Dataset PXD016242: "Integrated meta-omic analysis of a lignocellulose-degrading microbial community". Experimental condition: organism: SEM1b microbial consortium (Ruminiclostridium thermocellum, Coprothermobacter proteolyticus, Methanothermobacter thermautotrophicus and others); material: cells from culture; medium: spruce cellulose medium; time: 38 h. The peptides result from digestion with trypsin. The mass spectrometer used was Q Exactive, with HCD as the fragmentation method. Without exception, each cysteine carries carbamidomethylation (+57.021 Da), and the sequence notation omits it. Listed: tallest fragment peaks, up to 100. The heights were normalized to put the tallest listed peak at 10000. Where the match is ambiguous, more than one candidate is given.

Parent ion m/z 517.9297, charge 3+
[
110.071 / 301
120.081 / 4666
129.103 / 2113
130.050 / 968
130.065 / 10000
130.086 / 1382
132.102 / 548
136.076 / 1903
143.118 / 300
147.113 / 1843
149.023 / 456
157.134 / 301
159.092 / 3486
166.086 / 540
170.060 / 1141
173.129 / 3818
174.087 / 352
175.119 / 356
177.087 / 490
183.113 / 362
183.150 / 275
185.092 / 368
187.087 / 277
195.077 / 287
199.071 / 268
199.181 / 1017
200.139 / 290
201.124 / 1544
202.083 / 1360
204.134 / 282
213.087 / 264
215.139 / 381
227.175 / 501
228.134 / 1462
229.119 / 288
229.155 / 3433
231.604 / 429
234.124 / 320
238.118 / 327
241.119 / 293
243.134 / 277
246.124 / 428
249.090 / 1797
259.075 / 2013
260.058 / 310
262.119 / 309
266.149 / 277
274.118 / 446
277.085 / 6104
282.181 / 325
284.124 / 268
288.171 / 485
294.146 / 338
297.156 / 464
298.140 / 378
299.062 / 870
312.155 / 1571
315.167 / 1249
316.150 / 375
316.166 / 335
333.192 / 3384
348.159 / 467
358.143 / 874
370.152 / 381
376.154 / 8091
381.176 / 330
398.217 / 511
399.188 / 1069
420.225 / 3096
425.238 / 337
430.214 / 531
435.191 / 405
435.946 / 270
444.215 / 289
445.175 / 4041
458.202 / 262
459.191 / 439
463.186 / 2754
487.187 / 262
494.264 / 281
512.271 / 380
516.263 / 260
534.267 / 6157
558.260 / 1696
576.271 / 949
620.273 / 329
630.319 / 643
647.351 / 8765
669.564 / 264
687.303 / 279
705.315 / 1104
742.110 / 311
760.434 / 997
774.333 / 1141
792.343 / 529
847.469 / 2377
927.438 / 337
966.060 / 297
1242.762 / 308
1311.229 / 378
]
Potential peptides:
1. M(ox)EVSIESLLNSWK - 99%
Formula: C68H110N16O23S | Calculated monoisotopic mass: 1550.7650 Da | Precursor error: +1.4 ppm | Bonds covered: 11 of 12 | Source protein: Uncharacterized protein (COPRO5265_1216, B5Y9S5) | Precursor neutral mass: 1550.767 Da | Residues whose order the peaks leave open: M1-E2
Peaks accounted for: {"147.11": "y(1)", "333.19": "y(2)", "420.23": "y(3)", "534.27": "y(4)", "647.35": "y(5)", "760.43": "y(6)", "847.47": "y(7)", "277.09": "b(2)", "376.15": "b(3)", "463.19": "b(4)", "576.27": "b(5)", "705.32": "b(6)", "792.34": "b(7)", "129.10": "y(1)-H2O", "130.09": "y(1)-NH3", "316.17": "y(2)-NH3", "630.32": "y(5)-NH3", "213.09": "b(2)-CH4SO", "259.08": "b(2)-H2O", "312.16": "b(3)-CH4SO", "358.14": "b(3)-H2O", "399.19": "b(4)-CH4SO", "445.18": "b(4)-H2O", "512.27": "b(5)-CH4SO", "558.26": "b(5)-H2O", "687.30": "b(6)-H2O", "774.33": "b(7)-H2O", "249.09": "a(2)", "348.16": "a(3)", "435.19": "a(4)", "173.13": "internal-SI-CO", "174.09": "internal-NS-CO", "183.11": "internal-SI-H2O", "199.18": "internal-LL-CO", "200.14": "internal-LN-CO", "201.12": "internal-SI", "202.08": "internal-NS", "215.14": "internal-IE-CO", "227.18": "internal-LL", "228.13": "internal-LN", "229.12": "internal-EV", "243.13": "internal-IE", "246.12": "internal-SW-CO", "274.12": "internal-SW", "297.16": "internal-LNS-H2O", "298.14": "internal-EVS-H2O", "315.17": "internal-LNS", "316.15": "internal-EVS", "159.09": "W immonium"}